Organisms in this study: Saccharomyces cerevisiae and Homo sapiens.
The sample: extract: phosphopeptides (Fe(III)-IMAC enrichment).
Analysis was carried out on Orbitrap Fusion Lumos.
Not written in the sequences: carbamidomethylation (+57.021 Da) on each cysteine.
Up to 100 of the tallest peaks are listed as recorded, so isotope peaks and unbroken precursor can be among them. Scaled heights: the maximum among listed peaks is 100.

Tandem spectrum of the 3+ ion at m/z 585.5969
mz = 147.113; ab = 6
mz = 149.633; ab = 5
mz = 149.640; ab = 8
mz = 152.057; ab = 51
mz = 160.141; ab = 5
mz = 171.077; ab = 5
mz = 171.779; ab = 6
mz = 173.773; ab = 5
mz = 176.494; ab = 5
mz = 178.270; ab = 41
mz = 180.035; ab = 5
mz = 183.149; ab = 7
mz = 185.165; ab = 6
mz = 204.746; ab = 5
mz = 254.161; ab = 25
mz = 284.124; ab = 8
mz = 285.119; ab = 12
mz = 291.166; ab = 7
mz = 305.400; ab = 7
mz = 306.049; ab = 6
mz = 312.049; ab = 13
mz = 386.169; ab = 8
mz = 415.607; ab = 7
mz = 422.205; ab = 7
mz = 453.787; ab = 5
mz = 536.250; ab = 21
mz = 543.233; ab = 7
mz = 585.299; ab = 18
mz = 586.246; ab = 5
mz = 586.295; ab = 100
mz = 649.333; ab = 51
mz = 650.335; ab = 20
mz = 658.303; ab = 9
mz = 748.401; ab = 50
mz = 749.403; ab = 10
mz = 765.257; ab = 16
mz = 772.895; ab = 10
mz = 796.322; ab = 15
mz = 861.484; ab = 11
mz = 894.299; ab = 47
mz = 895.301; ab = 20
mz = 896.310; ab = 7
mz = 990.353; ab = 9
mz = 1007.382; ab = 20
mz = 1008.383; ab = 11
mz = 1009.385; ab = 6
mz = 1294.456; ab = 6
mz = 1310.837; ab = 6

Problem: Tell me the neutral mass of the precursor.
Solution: M = (m/z − 1.00728) × 3 = 1753.769 Da.

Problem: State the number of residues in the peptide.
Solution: Peptide length = 15 residues.

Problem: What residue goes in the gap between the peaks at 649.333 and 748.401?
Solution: Gap of 99.068 observed, consistent with residue mass 99.068 for valine (V).

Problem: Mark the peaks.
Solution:
* 147.113 = y1
* 291.166 = y3
* 422.205 = y4
* 536.250 = y5
* 649.333 = y6
* 748.401 = y7
* 861.484 = y8
* 254.161 = b2
* 765.257 = b6
* 894.299 = b7
* 1007.382 = b8
* 796.322 = b7-H3PO4
* 990.353 = b8-NH3
* 650.335 = y6 M+1
* 749.403 = y7 M+1
* 895.301 = b7 M+1
* 896.310 = b7 M+2
* 1008.383 = b8 M+1
* 1009.385 = b8 M+2

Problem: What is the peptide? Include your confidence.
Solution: RPS(+79.97)DDNELVLNMSGK [near certain, 99%]

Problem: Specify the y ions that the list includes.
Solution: y1, y3, y4, y5, y6, y7 and y8.

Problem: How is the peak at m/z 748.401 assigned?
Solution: Identity of m/z 748.401: y7 - the last 7 residues (VLNMSGK), charge 1+.

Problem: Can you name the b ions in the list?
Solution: b2, b6, b7 and b8.

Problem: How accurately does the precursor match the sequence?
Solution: Against the calculated m/z of 585.5975, the error is -1.0 ppm.